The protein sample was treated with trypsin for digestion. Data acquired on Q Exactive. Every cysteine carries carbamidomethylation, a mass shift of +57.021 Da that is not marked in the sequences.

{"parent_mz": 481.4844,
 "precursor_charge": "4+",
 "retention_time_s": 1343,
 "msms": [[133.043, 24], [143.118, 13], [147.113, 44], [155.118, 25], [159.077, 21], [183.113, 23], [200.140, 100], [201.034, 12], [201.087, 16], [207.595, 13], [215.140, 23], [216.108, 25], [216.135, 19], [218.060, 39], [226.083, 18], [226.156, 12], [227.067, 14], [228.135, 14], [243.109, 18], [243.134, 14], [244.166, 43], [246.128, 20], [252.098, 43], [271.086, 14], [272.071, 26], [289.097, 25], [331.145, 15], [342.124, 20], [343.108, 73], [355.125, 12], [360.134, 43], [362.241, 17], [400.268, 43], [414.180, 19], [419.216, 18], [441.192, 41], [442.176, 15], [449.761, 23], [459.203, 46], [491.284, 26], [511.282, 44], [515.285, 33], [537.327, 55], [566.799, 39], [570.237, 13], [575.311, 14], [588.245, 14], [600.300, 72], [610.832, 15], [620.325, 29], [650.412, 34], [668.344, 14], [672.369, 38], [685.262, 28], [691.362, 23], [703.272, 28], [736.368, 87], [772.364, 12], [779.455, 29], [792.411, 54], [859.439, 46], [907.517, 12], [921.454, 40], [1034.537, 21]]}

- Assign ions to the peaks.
  147.113 = y1; 244.166 = y2; 400.268 = y3; 537.327 = y4; 650.412 = y5; 779.455 = y6; 907.517 = y7; 511.282 = y8++; 575.311 = y9++; 610.832 = y10++; 668.344 = y11++; 289.097 = b2; 360.134 = b3; 459.203 = b4; 588.245 = b5; 703.272 = b6; 226.156 = y2-H2O; 566.799 = y9-NH3++; 271.086 = b2-H2O; 272.071 = b2-NH3; 342.124 = b3-H2O; 343.108 = b3-NH3; 441.192 = b4-H2O; 442.176 = b4-NH3; 570.237 = b5-H2O; 685.262 = b6-H2O; 215.140 = int(EL-CO); 243.109 = int(QN); 243.134 = int(EL); 331.145 = int(CAV); 133.043 = immonium C(cam)

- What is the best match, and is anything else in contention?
  QCAVEDAQNQELHRPK
Confidence in the match: 99%

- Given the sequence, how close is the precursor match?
  The m/z calculates to 481.4839, so the error is +1.1 ppm.

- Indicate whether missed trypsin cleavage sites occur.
  No missed cleavages.

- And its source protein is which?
  Ubiquitin-like modifier-activating enzyme 5 (UBA5, E6ZIY9), residues 25 to 40.